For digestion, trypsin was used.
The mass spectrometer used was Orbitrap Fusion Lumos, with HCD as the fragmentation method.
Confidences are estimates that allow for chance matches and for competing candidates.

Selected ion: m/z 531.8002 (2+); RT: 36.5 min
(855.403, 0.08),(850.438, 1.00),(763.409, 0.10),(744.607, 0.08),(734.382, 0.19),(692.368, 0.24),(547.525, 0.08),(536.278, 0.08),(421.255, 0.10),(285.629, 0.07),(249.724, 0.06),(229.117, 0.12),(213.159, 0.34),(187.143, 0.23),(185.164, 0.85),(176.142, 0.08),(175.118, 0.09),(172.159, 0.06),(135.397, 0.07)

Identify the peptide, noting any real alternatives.
LVSAGVDFVR
Assignment confidence: 99%

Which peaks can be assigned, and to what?
y1 at 175.12, a2 at 185.16, b2 at 213.16, y3 at 421.26, y4 at 536.28, y6 at 692.37, y7 at 763.41, y8 at 850.44

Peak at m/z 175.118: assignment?
For m/z 175.118, the assignment is y1: the last residue (R), charge 1+.

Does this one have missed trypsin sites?
Count: 0.

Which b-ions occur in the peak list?
b2.

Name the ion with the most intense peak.
At m/z 850.438 the ion is y8, which denotes the last 8 residues (SAGVDFVR), charge 1+.